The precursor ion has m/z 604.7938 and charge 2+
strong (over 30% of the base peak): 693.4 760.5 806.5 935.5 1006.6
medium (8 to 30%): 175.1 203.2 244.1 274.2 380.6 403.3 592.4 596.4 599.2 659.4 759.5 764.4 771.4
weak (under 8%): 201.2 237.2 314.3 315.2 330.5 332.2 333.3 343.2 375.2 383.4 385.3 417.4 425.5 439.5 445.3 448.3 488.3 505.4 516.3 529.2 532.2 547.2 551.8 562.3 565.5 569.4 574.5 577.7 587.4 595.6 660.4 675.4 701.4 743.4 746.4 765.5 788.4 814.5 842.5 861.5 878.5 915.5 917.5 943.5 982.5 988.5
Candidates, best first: {"AMAEITSGDSVK": "99%"}
Theoretical neutral mass: 1207.5755 Da; Explained intensity: 62%; Observed mass: 1207.573 Da; Order not shown by the fragments: S10-K12
Identified fragments: y3+ at 333.3, y4+ at 448.3, y5+ at 505.4, y6+ at 592.4, y7+ at 693.4, y8+ at 806.5, y9+ at 935.5, y10+ at 1006.6, y11++ at 569.4, b2+ at 203.2, b3+ at 274.2, b4+ at 403.3, b5+ at 516.3, y3-H2O+ at 315.2, y7-H2O+ at 675.4, y8-H2O+ at 788.4, y9-H2O+ at 917.5, y10-H2O+ at 988.5, b4-H2O+ at 385.3, b6-H2O+ at 599.2, b8-H2O+ at 743.4, a2+ at 175.1, a4+ at 375.2

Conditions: Conditions of this sample: run type: fraction series; organism: Candidatus Nanohaloarchaeum antarcticus with Halorubrum lacusprofundi (enrichment co-culture); material: cells (whole cell protein extract); extract: SDS-PAGE gel slice, in-gel trypsin digest; fraction: gel slice below 52 kDa. The enzyme used for digestion was trypsin. Data acquired on Orbitrap Fusion Lumos. MS2 resolution: low (0.5 m/z tolerance).